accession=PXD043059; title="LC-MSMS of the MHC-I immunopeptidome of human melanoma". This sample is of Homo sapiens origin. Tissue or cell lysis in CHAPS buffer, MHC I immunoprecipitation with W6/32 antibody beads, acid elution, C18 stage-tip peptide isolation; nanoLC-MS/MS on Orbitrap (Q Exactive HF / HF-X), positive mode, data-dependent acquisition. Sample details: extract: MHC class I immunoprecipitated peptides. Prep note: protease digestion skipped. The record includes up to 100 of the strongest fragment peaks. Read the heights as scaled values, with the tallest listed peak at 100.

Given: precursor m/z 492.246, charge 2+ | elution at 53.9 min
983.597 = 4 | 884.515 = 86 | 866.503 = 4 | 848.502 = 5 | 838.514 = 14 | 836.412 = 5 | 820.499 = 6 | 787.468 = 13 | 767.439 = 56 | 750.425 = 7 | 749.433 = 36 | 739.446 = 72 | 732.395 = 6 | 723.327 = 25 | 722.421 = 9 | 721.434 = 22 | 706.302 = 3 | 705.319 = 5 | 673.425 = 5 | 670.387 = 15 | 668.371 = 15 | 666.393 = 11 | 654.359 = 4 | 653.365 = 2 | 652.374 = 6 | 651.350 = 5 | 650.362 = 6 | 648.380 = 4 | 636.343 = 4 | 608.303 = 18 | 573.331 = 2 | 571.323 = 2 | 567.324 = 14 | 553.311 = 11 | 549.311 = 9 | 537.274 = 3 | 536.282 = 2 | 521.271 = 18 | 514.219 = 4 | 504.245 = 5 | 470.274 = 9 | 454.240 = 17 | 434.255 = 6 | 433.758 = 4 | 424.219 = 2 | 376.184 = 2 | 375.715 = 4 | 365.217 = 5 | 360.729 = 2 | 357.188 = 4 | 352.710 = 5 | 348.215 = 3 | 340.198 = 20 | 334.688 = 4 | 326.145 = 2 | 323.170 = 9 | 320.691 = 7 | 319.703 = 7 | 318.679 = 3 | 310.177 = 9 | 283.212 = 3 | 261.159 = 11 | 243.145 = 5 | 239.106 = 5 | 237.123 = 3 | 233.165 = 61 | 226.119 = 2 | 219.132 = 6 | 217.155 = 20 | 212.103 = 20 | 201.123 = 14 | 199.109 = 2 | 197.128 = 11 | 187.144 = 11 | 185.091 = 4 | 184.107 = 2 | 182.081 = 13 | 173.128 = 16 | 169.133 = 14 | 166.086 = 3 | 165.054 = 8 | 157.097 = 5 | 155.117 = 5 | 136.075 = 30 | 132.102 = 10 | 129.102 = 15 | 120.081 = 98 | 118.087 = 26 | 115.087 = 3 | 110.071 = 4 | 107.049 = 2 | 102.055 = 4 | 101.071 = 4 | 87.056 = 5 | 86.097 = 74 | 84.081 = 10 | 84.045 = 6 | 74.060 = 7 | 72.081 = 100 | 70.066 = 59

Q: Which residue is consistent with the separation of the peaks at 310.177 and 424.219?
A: The residue matching the gap of 114.042 is asparagine (N), residue mass 114.043.

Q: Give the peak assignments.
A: 70.066 = immonium P; 84.081 = immonium K-NH3; 86.097 = immonium L/I; 87.056 = immonium N; 120.081 = immonium F; 136.075 = immonium Y; 182.081 = y1; 233.165 = a2; 243.145 = b2-H2O; 261.159 = b2; 310.177 = y2; 340.198 = internal PNK; 376.184 = b3; 424.219 = y3; 504.245 = y4-NH3; 521.271 = y4; 608.303 = y5; 705.319 = y6-H2O; 706.302 = y6-NH3; 723.327 = y6; 836.412 = y7

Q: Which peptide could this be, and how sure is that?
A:
- FLDSPNKY | 99%